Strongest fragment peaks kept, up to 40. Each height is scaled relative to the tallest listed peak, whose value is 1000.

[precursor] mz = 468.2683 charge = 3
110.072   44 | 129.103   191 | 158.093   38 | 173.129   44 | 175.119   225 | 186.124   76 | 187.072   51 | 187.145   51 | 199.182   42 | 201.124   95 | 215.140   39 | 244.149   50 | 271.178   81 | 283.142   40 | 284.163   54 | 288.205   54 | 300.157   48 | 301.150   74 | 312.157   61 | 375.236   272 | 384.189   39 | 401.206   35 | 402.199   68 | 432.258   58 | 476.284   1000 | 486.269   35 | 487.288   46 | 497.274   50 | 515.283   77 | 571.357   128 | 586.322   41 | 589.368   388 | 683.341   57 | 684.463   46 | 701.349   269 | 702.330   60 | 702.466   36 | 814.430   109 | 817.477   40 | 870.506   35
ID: GKDTIADLLTSIR
Confidence: very strong, 99%
PTMs: none
Chemical formula: C60H107N17O21
Theoretical neutral mass: 1401.7827 Da
Error: +0.2 ppm
Intensity explained: 84%
Fragment assignments:
- 476.284: y4
- 589.368: y5
- 375.236: y3
- 701.349: b7
- 175.119: y1
- 571.357: y5-18
- 814.430: b8
- 201.124: SI internal
- 271.178: y2-17
- 515.283: b5
- 186.124: b2
- 301.150: b3
- 402.199: b4
- 683.341: b7-18
- 288.205: y2
- 187.072: AD internal
- 187.145: TI-28 internal
- 497.274: b5-18
- 300.157: IAD internal
- 487.288: a5
- 173.129: SI-28 internal
- 586.322: b6
- 283.142: b3-18
- 817.477: y7
- 215.140: TI internal
- 384.189: b4-18
- 158.093: y1-17
- 870.506: y8-18
- 401.206: DTIA internal

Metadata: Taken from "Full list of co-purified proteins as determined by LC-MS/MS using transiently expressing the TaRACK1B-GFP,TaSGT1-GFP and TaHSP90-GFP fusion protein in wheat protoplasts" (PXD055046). Derived from Triticum aestivum. Peptides were produced with trypsin as the protease. How were the ions fragmented? By HCD.